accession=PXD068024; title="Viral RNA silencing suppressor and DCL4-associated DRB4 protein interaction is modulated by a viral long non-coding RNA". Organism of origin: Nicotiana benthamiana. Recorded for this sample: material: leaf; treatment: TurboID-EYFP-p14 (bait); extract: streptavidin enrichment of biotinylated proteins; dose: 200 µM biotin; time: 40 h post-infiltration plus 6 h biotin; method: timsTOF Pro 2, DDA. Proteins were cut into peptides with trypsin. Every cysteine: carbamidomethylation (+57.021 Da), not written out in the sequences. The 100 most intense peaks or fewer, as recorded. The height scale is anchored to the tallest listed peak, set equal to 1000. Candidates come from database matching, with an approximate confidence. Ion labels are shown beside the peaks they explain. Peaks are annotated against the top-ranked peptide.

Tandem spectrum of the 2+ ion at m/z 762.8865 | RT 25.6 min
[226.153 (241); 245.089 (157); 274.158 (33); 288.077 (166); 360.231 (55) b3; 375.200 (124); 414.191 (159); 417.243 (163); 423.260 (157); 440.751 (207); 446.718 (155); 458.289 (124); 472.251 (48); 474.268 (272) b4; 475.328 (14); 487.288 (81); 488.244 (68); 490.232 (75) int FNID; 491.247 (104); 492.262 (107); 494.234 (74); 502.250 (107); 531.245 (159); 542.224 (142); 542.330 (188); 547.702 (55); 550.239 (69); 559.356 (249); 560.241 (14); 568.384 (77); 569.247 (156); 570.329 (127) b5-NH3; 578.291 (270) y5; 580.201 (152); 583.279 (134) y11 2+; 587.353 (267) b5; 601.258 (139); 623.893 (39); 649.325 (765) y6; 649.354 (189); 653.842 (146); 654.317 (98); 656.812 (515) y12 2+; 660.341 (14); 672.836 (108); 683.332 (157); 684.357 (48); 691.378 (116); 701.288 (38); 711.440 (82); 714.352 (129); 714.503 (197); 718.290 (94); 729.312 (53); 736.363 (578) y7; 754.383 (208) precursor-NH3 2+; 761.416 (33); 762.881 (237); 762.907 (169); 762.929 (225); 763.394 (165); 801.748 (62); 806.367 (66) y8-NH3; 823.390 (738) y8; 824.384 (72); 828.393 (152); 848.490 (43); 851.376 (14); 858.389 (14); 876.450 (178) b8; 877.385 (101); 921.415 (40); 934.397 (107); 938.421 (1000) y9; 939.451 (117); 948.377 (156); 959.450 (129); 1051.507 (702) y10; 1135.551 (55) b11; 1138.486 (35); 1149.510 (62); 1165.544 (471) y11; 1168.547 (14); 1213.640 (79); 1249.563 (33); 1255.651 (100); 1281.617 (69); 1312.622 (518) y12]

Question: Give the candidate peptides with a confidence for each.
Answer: VLFNIDSSASTTNR - 99%

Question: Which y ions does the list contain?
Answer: y5, y6, y7, y8, y9, y10, y11 and y12.

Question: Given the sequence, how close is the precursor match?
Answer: The theoretical value, m/z 762.8863, yields a relative error of +0.3 ppm.

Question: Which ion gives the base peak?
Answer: The signal at m/z 938.421 corresponds to y9, namely the last 9 residues (DSSASTTNR), charge 1+.